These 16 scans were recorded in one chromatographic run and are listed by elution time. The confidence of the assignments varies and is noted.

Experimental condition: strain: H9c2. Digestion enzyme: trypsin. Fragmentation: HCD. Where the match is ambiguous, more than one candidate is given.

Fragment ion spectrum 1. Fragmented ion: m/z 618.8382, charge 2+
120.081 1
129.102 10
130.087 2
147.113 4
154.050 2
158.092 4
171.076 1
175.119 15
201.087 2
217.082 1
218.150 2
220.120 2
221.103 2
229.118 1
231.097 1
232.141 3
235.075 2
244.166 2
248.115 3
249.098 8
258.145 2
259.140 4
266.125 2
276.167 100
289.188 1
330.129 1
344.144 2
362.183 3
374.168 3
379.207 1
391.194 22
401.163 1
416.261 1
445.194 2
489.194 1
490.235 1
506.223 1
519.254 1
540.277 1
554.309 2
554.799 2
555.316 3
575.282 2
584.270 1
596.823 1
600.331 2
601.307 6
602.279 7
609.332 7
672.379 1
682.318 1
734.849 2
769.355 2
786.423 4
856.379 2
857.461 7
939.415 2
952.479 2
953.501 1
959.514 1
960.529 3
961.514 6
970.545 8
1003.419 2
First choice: KRAEFTVETR (0.75); QHLANQQALGR picked at isotope +1 (0.10)
Peak assignments (best match):
- y1, 175.119
- y2, 276.167
- y8, 952.479
- y9^2, 554.799
- b8, 961.514
- y1-17, 158.092
- y2-17, 259.140
- internal AE, 201.087
- internal VE, 229.118
- internal ET, 231.097
- immonium F, 120.081

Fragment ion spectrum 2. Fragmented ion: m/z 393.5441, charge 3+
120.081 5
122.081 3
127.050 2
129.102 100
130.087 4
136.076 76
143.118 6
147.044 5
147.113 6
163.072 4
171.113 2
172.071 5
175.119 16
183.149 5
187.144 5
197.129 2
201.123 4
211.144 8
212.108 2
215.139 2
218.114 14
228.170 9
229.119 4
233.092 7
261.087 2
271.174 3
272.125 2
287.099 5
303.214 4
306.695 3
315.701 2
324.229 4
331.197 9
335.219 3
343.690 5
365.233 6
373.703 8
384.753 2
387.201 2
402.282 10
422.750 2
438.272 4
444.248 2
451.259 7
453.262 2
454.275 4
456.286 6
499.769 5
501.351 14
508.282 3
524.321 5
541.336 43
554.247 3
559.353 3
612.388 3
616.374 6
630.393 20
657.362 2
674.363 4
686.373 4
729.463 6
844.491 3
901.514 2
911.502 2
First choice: YNGDVEVVKR (0.99)
Peak assignments:
- y1, 175.119
- y2, 303.214
- y3, 402.282
- y4, 501.351
- y5, 630.393
- y5^2, 315.701
- y6, 729.463
- y6^2, 365.233
- y7, 844.491
- y7^2, 422.750
- y8, 901.514
- y8^2, 451.259
- y9^2, 508.282
- y5-18, 612.388
- y5-18^2, 306.695
- y9-17^2, 499.769
- b2-17, 261.087
- internal GDV, 272.125
- internal NGD, 287.099
- internal EVVK, 456.286
- immonium Y, 136.076

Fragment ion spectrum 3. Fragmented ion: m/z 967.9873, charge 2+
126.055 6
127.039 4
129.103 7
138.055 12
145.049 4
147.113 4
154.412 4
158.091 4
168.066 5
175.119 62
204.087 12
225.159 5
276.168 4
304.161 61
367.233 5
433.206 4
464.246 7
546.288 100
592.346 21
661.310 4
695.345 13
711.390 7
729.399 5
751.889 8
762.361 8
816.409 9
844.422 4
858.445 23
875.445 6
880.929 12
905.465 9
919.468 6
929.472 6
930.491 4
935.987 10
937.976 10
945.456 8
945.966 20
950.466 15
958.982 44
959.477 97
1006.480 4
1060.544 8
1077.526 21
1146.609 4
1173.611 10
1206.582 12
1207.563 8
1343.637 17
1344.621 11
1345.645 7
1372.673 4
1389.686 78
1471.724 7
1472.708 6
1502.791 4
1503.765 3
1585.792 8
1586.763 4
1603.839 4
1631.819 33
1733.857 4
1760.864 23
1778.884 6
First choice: KLKEQYQDLQMPEER (0.80)
Peak assignments:
- y1, 175.119
- y2, 304.161
- y3, 433.206
- y5, 661.310
- b9, 1146.609
- b12, 1502.791
- b12^2, 751.889
- b13, 1631.819
- b13^2, 816.409
- b14, 1760.864
- b14^2, 880.929
- y1-17, 158.091
- b2-17, 225.159
- precursor-18^2, 958.982
- precursor-17^2, 959.477

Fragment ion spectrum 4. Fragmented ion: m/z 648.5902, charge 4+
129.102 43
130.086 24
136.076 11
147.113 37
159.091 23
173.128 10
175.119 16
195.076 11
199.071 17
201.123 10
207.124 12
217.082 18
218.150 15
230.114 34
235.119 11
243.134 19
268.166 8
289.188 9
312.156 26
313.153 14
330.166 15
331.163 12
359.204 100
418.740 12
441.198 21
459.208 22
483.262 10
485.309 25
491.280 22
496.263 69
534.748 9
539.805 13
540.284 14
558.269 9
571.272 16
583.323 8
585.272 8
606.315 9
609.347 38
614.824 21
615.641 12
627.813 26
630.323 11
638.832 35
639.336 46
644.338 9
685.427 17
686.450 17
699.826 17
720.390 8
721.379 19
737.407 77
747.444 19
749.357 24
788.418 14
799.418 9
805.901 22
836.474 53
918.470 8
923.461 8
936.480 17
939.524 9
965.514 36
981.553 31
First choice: TQTVHSTYSHQQVIPHVYPVAAK (0.99)
Peak assignments:
- y1, 147.113
- y2, 218.150
- y3, 289.188
- y5, 485.309
- y7, 747.444
- y9, 981.553
- y9^2, 491.280
- y19^3, 721.379
- b2, 230.114
- b3, 331.163
- b12^2, 699.826
- b13^2, 749.357
- b14^2, 805.901
- b16^3, 615.641
- y1-18, 129.102
- y1-17, 130.086
- y2-17, 201.123
- b3-18, 313.153
- precursor-17^4, 644.338
- internal PVA, 268.166
- immonium Y, 136.076

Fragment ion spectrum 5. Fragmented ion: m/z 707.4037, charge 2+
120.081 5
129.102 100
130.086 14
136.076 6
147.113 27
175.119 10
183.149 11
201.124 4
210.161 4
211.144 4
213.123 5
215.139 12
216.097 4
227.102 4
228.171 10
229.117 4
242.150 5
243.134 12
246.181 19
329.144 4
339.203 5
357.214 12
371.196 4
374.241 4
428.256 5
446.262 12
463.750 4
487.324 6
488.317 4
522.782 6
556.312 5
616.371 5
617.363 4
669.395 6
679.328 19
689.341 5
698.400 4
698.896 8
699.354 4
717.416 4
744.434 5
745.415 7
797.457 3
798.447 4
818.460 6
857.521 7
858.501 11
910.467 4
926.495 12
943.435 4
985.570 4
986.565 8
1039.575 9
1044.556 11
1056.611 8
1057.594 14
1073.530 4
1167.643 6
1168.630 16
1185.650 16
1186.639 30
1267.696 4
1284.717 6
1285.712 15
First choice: KAEVQIAGKNLDK (0.99)
Peak assignments:
- y1, 147.113
- y5, 617.363
- y7, 745.415
- y8, 858.501
- y9, 986.565
- y12, 1285.712
- b4, 428.256
- b5, 556.312
- b6, 669.395
- b8, 797.457
- b10, 1039.575
- b12, 1267.696
- y1-18, 129.102
- y1-17, 130.086
- y3-18, 357.214
- precursor-18^2, 698.400
- precursor-17^2, 698.896
- internal IAG, 242.150
Further peaks fit a co-eluting peptide: KVEAQLQELQVK, charge 2, m/z 706.91; its peaks: b2 228.171, y2 246.181, y3 374.241, y4 487.324, y5 616.371, b8 926.495, y8 985.570, y9 1056.611, b10 1167.643, y10 1185.650, y11 1284.717

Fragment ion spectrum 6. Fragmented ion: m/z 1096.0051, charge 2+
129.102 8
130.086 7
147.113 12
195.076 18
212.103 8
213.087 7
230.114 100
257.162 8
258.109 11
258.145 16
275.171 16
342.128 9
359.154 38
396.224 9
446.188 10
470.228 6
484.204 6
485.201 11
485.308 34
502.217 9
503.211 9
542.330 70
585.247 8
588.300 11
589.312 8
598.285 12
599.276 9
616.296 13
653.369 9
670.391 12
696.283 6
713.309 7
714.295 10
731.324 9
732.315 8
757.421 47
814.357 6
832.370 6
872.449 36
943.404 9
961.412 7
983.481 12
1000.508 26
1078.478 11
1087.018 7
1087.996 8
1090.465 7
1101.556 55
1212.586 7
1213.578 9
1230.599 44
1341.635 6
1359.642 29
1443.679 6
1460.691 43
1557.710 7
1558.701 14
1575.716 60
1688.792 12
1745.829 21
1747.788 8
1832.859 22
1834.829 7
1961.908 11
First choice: TQESGLDTEETQDSQGPLQK (0.99)
Peak assignments:
- y1, 147.113
- y2, 275.171
- y4, 485.308
- y5, 542.330
- y6, 670.391
- y7, 757.421
- y8, 872.449
- y9, 1000.508
- y10, 1101.556
- y11, 1230.599
- y12, 1359.642
- y13, 1460.691
- y14, 1575.716
- y15, 1688.792
- y16, 1745.829
- y17, 1832.859
- y18, 1961.908
- b2, 230.114
- b3, 359.154
- b4, 446.188
- b5, 503.211
- b6, 616.296
- b7, 731.324
- b8, 832.370
- b9, 961.412
- b10, 1090.465
- y1-18, 129.102
- y1-17, 130.086
- y2-18, 257.162
- y2-17, 258.145
- y6-17, 653.369
- y9-17, 983.481
- y11-18, 1212.586
- y11-17, 1213.578
- y12-18, 1341.635
- y14-18, 1557.710
- y14-17, 1558.701
- b2-18, 212.103
- b2-17, 213.087
- b3-17, 342.128
- b5-18, 485.201
- b6-18, 598.285
- b7-18, 713.309
- b7-17, 714.295
- b8-18, 814.357
- b9-18, 943.404
- a6, 588.300
- internal QE, 258.109
- internal QGPL, 396.224

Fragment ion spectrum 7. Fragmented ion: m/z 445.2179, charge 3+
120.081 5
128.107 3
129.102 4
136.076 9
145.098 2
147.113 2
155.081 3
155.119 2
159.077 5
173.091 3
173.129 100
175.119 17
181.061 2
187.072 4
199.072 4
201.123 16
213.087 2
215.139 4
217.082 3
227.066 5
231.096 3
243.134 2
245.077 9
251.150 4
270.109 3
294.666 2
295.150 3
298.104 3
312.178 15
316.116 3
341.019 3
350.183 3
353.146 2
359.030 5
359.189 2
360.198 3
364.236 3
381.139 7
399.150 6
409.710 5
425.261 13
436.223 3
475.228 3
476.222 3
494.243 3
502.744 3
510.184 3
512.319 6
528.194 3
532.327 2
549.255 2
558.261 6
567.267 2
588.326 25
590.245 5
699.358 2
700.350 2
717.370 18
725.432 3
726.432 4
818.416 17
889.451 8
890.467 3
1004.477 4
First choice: SLEDATEYIHR (0.99)
Peak assignments:
- y1, 175.119
- y2, 312.178
- y3, 425.261
- y4, 588.326
- y4^2, 294.666
- y5, 717.370
- y5^2, 359.189
- y6, 818.416
- y6^2, 409.710
- y7, 889.451
- y8, 1004.477
- y8^2, 502.744
- y9^2, 567.267
- b2, 201.123
- y2-17, 295.150
- y5-18, 699.358
- y5-18^2, 350.183
- y7-18^2, 436.223
- y9-18^2, 558.261
- a2, 173.129
- internal AT-28, 145.098
- internal AT-18, 155.081
- internal DA-28, 159.077
- internal AT, 173.091
- internal DA, 187.072
- internal TE-18, 213.087
- internal LE-28, 215.139
- internal ED-28, 217.082
- internal ED-18, 227.066
- internal TE, 231.096
- internal LE, 243.134
- internal ED, 245.077
- internal IH, 251.150
- internal EDA-18, 298.104
- internal EDA, 316.116
- immonium Y, 136.076

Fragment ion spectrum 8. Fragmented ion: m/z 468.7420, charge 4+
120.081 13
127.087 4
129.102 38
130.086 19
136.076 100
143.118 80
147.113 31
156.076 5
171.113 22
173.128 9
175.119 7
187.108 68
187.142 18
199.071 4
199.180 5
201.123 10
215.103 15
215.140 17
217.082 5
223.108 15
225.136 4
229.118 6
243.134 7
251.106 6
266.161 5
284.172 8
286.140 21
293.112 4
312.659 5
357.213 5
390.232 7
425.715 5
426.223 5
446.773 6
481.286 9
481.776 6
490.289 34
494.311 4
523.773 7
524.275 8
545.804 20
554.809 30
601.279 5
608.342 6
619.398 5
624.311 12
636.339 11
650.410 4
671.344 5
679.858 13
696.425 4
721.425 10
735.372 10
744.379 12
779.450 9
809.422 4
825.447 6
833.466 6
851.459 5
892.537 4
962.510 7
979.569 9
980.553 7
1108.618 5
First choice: GLDVESYESLERPLHK (0.99)
Peak assignments:
- y1, 147.113
- y2, 284.172
- y4, 494.311
- y5, 650.410
- y6, 779.450
- y6^2, 390.232
- y7, 892.537
- y7^2, 446.773
- y8, 979.569
- y8^2, 490.289
- y9, 1108.618
- y9^2, 554.809
- y10^2, 636.339
- y11^2, 679.858
- y12^2, 744.379
- b2, 171.113
- b3, 286.140
- b6, 601.279
- y1-18, 129.102
- y1-17, 130.086
- y2-18, 266.161
- y8-18^2, 481.286
- y8-17^2, 481.776
- y9-18^2, 545.804
- y11-17^2, 671.344
- y12-18^2, 735.372
- a2, 143.118
- internal SL-28, 173.128
- internal DV-28, 187.108
- internal ES-18, 199.071
- internal SL, 201.123
- internal DV, 215.103
- internal LE-28, 215.140
- internal ES, 217.082
- internal LD, 229.118
- internal LE, 243.134
- internal YE, 293.112
- immonium Y, 136.076

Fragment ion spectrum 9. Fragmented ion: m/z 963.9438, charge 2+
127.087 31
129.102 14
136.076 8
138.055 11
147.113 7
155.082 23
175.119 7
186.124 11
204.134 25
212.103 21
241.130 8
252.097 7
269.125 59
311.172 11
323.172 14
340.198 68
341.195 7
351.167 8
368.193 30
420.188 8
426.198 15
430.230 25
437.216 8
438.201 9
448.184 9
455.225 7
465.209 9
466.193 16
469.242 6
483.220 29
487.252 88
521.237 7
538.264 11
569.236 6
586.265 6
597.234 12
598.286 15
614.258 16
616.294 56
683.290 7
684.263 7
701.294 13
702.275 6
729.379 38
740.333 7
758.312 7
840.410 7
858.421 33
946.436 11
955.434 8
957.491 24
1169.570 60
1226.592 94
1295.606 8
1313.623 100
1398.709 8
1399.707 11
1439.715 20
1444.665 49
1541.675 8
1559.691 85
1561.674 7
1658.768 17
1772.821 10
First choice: GPNVDMSGPDVEIEGPEGK (0.99)
Peak assignments:
- y1, 147.113
- y2, 204.134
- y4, 430.230
- y5, 487.252
- y6, 616.294
- y7, 729.379
- y8, 858.421
- y9, 957.491
- y11, 1169.570
- y12, 1226.592
- y13, 1313.623
- y14, 1444.665
- y15, 1559.691
- y16, 1658.768
- b2, 155.082
- b3, 269.125
- b4, 368.193
- b5, 483.220
- b6, 614.258
- b7, 701.294
- b8, 758.312
- y1-18, 129.102
- y2-18, 186.124
- y5-18, 469.242
- y6-18, 598.286
- y8-18, 840.410
- y13-18, 1295.606
- y15-18, 1541.675
- b3-17, 252.097
- b4-17, 351.167
- b5-18, 465.209
- b5-17, 466.193
- b6-17, 597.234
- b7-17, 684.263
- a2, 127.087
- a3, 241.130
- a4, 340.198
- a5, 455.225
- a6, 586.265
- precursor-17^2, 955.434
- internal PN, 212.103
- internal PNV, 311.172
- internal PNVD, 426.198

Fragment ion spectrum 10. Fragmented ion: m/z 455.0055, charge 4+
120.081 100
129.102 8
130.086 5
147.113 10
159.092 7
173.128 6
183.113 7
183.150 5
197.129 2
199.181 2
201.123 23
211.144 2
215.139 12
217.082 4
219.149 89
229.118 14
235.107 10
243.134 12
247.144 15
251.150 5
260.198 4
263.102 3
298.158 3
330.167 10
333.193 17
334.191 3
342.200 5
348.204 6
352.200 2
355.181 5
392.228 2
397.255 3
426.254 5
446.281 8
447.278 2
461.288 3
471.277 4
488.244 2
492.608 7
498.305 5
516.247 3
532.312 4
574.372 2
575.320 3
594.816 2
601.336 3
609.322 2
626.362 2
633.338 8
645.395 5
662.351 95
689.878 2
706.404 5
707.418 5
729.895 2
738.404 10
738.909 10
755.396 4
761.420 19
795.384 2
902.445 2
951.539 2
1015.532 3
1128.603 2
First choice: IEVPLHLLM(ox)EQTHLK (0.99)
Peak assignments:
- y1, 147.113
- y2, 260.198
- y3, 397.255
- y4, 498.305
- y5, 626.362
- y6, 755.396
- y7, 902.445
- y8, 1015.532
- y9, 1128.603
- y10^2, 633.338
- y11^2, 689.878
- y12^2, 738.404
- y12^3, 492.608
- b2, 243.134
- b3, 342.200
- y1-18, 129.102
- y1-17, 130.086
- y10-64^2, 601.336
- y12-64^2, 706.404
- y12-17^2, 729.895
- a2, 215.139
- y12^2 iso1, 738.909

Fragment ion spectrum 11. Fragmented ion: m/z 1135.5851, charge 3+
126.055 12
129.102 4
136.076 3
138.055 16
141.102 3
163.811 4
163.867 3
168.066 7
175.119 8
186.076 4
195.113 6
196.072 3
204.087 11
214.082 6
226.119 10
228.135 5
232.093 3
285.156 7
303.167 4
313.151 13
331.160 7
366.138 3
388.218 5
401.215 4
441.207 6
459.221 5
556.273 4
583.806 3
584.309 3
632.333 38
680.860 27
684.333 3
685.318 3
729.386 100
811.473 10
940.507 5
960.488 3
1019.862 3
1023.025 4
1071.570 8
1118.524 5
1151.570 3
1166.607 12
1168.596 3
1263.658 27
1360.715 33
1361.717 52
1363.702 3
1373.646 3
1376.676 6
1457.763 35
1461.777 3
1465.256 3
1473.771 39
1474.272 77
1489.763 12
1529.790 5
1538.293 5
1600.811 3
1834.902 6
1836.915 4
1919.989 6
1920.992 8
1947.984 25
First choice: GSSVQPQPVQVRPSEEELPPPPEEPVTLPER (0.99)
Peak assignments:
- y1, 175.119
- y3, 401.215
- y7, 811.473
- y8, 940.507
- y10, 1166.607
- y10^2, 583.806
- y13, 1457.763
- y13^2, 729.386
- y26^2, 1473.771
- b3, 232.093
- b4, 331.160
- b5, 459.221
- b6, 556.273
- b7, 684.333
- b12, 1263.658
- b12^2, 632.333
- b13, 1360.715
- b13^2, 680.860
- b17, 1834.902
- b18, 1947.984
- b19^2, 1023.025
- b22^2, 1168.596
- y26-17^2, 1465.256
- b3-18, 214.082
- b4-18, 313.151
- b5-18, 441.207
- a4, 303.167
- a18, 1919.989
- internal PP, 195.113
- internal QP, 226.119
- internal VQ, 228.135
- y10^2 iso1, 584.309
- b13 iso1, 1361.717
- y26^2 iso1, 1474.272
- a18 iso1, 1920.992

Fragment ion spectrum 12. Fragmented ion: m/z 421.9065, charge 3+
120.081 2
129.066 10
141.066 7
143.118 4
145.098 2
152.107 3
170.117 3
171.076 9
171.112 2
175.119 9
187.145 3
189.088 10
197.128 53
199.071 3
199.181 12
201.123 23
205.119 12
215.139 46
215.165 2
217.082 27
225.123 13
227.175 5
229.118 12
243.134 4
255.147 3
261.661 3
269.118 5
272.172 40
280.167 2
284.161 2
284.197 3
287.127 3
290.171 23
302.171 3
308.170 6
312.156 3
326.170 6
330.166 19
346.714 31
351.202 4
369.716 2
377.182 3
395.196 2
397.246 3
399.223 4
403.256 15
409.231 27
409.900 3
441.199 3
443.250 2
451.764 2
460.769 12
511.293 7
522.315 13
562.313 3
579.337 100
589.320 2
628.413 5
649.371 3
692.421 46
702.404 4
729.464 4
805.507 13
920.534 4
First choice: ELTDLLGLHPR (0.99)
Peak assignments:
- y1, 175.119
- y2, 272.172
- y3, 409.231
- y3^2, 205.119
- y4, 522.315
- y4^2, 261.661
- y5, 579.337
- y5^2, 290.171
- y6, 692.421
- y6^2, 346.714
- y7, 805.507
- y7^2, 403.256
- y8, 920.534
- y8^2, 460.769
- y9^2, 511.293
- b2, 243.134
- y2-17, 255.147
- y5-17, 562.313
- y8-18^2, 451.764
- b2-18, 225.123
- b3-18, 326.170
- b4-18, 441.199
- a2, 215.139
- internal LG-28, 143.118
- internal LG, 171.112
- internal TD-28, 189.088
- internal TD-18, 199.071
- internal LL-28, 199.181
- internal DL-28, 201.123
- internal TD, 217.082
- internal LL, 227.175
- internal DL, 229.118
- internal LLG, 284.197
- internal GLH, 308.170
- internal LTD-18, 312.156
- internal LTD, 330.166
- internal DLLG, 399.223
- internal LTDL, 443.250

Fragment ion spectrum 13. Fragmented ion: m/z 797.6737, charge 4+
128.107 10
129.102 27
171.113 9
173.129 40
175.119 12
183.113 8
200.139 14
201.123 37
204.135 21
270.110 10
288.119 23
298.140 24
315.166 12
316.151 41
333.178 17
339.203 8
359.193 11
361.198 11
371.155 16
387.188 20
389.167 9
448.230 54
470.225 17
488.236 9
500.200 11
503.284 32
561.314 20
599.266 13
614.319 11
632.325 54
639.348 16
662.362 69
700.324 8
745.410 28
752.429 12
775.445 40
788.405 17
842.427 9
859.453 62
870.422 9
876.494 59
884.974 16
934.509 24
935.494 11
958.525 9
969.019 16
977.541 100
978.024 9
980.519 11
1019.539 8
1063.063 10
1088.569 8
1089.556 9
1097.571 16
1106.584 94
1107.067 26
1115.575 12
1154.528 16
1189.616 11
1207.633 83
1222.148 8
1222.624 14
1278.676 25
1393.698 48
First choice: GDKPGLAIGGNIQAPHLEVSTSSVNIEGLEGK (0.90)
Peak assignments:
- y2, 204.135
- y3, 333.178
- y5, 503.284
- y6, 632.325
- y7, 745.410
- y8, 859.453
- y9, 958.525
- b7, 639.348
- b8, 752.429
- b11, 980.519
- b18^2, 884.974
- b19^2, 934.509
- b20^2, 978.024
- b23^2, 1115.575
- b26^2, 1278.676
- y1-18, 129.102
- y3-18, 315.166
- y3-17, 316.151
- y6-18, 614.319
- y8-17, 842.427
- b20-18^2, 969.019
- b21-18^2, 1019.539
- b22-18^2, 1063.063
- b23-18^2, 1106.584
- b23-17^2, 1107.067
- internal PGLA, 339.203
Further peaks fit a co-eluting peptide: VTDATETTITISWR, charge 2, m/z 797.41; its peaks: y1 175.119, b2 201.123, y2 361.198, b4 387.188, y3 448.230, b5 488.236, y4 561.314, y5 662.362, y6 775.445, y7 876.494, y8 977.541, y10 1207.633, y12 1393.698

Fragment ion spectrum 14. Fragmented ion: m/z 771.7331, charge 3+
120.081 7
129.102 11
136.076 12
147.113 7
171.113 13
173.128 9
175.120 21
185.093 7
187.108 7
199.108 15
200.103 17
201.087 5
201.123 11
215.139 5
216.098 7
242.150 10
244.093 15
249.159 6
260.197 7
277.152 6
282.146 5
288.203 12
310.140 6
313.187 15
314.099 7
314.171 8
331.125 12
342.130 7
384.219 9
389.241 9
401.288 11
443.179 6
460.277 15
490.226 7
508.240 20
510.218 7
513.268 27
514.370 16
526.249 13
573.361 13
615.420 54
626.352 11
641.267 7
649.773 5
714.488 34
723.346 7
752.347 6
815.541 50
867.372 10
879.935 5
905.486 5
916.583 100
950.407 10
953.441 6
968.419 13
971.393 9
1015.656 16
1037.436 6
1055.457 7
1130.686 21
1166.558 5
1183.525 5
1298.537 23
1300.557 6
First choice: EPTPTPEDTSQDVTTVTLLLR (0.95)
Peak assignments:
- y1, 175.120
- y2, 288.203
- y3, 401.288
- y4, 514.370
- y5, 615.420
- y6, 714.488
- y7, 815.541
- y8, 916.583
- y9, 1015.656
- y10, 1130.686
- b5, 526.249
- b7, 752.347
- b8, 867.372
- b9, 968.419
- b10, 1055.457
- b11, 1183.525
- b12, 1298.537
- b3-18, 310.140
- b5-18, 508.240
- b9-18, 950.407
- b10-18, 1037.436
- a2, 199.108
- internal VT-28, 173.128
- internal VT, 201.123
- internal TL, 215.139
- internal SQ, 216.098
- internal QD, 244.093
- internal SQD, 331.125
- internal PED, 342.130
- internal TPED, 443.179

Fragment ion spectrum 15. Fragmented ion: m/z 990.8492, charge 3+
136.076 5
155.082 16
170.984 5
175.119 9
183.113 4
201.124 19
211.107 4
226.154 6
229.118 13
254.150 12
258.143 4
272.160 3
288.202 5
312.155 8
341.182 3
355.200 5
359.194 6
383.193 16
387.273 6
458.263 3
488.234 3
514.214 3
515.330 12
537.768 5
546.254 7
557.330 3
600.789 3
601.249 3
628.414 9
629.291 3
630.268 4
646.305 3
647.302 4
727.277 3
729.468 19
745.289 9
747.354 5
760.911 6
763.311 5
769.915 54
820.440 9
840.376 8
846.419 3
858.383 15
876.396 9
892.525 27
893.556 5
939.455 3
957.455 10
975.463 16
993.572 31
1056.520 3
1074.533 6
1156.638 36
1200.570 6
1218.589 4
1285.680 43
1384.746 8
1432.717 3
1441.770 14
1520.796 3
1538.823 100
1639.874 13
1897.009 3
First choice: EVTSDSGSIVVSGLTPGVEYTYTIQVLR (0.99)
Peak assignments:
- y1, 175.119
- y2, 288.202
- y3, 387.273
- y4, 515.330
- y5, 628.414
- y6, 729.468
- y7, 892.525
- y8, 993.572
- y9, 1156.638
- y10, 1285.680
- y11, 1384.746
- y12, 1441.770
- y13, 1538.823
- y13^2, 769.915
- y14, 1639.874
- y14^2, 820.440
- y17, 1897.009
- b2, 229.118
- b8, 763.311
- b9, 876.396
- b10, 975.463
- b11, 1074.533
- b13, 1218.589
- b15, 1432.717
- y13-18^2, 760.911
- b2-18, 211.107
- b3-18, 312.155
- b5-18, 514.214
- b6-18, 601.249
- b9-18, 858.383
- b10-18, 957.455
- b11-18, 1056.520
- b13-18, 1200.570
- a2, 201.124
- internal PG, 155.082
- internal PGV, 254.150
- internal GSI, 258.143
- internal GLT, 272.160
- internal TPGV, 355.200
- internal SGLT, 359.194
- internal PGVE, 383.193
- internal PGVEY, 546.254
- internal PGVEYT, 647.302
- immonium Y, 136.076

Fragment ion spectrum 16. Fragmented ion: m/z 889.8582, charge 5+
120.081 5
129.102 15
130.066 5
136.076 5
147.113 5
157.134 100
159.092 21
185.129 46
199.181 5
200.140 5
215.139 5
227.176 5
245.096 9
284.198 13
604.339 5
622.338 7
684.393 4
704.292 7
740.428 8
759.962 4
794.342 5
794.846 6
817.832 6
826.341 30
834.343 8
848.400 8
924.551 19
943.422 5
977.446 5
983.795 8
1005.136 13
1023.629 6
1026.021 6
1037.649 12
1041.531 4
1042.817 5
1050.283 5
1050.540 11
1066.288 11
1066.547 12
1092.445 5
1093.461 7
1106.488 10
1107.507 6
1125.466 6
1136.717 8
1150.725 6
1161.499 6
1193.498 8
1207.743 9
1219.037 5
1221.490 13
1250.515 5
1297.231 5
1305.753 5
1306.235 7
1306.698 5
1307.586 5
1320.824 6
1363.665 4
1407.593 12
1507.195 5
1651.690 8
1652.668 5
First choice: AIVDGNLKLILGLIWTLILHYSISM(ox)PM(ox)WDEEEDEEAKK (0.90)
Peak assignments:
- y1, 147.113
- y5, 604.339
- y7, 848.400
- y8, 977.446
- y9, 1106.488
- y11, 1407.593
- y11^2, 704.292
- y13, 1651.690
- y13^2, 826.341
- y19^2, 1193.498
- b2, 185.129
- b3, 284.198
- b9, 924.551
- b10, 1037.649
- b11, 1150.725
- b12, 1207.743
- b13, 1320.824
- y1-18, 129.102
- y13-64^2, 794.342
- y13-17^2, 817.832
- y19-64^2, 1161.499
- a2, 157.134
- internal LI-28, 199.181
- internal AK, 200.140
- internal TL, 215.139
- internal LI, 227.176
- internal M(ox)P, 245.096
- immonium Y, 136.076
- immonium W, 159.092
- y13-64^2 iso1, 794.846